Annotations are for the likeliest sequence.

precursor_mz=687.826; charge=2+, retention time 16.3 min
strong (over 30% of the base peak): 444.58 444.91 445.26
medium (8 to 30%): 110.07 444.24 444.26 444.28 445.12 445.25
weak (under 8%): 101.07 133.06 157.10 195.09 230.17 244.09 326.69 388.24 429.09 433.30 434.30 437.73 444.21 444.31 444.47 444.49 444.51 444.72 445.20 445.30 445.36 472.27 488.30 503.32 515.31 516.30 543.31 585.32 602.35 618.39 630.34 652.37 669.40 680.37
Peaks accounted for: [(133.06, "y1"), (388.24, "b2"), (516.30, "b3"), (630.34, "b4"), (488.30, "a3"), (602.35, "a4"), (101.07, "imm(Q)"), (230.17, "cleaved tag")]
Possible identities:
1. (+229.16)-GTQNPSQDQGN, probability 0.45

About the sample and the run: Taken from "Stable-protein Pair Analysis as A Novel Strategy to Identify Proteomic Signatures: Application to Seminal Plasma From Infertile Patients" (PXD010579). Organism of origin: Homo sapiens. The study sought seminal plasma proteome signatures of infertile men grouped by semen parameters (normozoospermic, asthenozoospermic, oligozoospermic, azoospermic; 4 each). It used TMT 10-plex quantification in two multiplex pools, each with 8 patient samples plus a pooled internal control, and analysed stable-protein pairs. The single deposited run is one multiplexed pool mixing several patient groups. Sample conditions: material: seminal plasma. Cleaved with trypsin. Acquired on LTQ Orbitrap Velos with HCD.